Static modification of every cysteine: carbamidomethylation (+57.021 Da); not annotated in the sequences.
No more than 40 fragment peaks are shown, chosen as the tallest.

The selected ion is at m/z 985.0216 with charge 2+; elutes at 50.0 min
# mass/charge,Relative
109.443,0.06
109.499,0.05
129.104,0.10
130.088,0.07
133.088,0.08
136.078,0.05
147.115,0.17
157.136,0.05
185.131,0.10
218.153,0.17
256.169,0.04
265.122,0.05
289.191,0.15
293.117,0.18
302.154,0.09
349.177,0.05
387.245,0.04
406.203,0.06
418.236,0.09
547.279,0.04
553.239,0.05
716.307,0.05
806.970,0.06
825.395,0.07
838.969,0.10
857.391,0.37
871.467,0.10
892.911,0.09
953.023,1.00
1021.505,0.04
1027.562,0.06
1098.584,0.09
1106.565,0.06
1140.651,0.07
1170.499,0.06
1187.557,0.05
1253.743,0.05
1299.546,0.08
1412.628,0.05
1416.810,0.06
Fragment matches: 129.104 y1-18 | 130.088 y1-17 | 136.078 Y immonium | 147.115 y1 | 218.153 y2 | 265.122 a2 | 289.191 y3 | 293.117 b2 | 406.203 b3 | 418.236 y4 | 547.279 y5 | 553.239 b4 | 716.307 b5 | 806.970 y14-64^2 | 838.969 y14^2 | 871.467 y8 | 953.023 parent-64^2 | 1027.562 y9 | 1098.584 b8 | 1140.651 y10 | 1253.743 y11 | 1416.810 y12
Interpretation: YEIM(+15.99)YIIRPNIEEAAK, probability 0.99
Modified residues: oxidation on M4
Calculated mass: 1968.0026 Da
Mass error: +13.2 ppm
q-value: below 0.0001
Protein match: Small ribosomal subunit protein bS6 (rpsF, A0A2R8A4M3)
Position in protein: 7-22

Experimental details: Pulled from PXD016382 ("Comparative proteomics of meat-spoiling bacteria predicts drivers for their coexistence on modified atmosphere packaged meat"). Sample details: material: bacterial cells; medium: meat simulation medium; time: exponential growth phase. Enzyme: trypsin. Spectra were acquired by HCD fragmentation; the instrument was Q Exactive HF-X.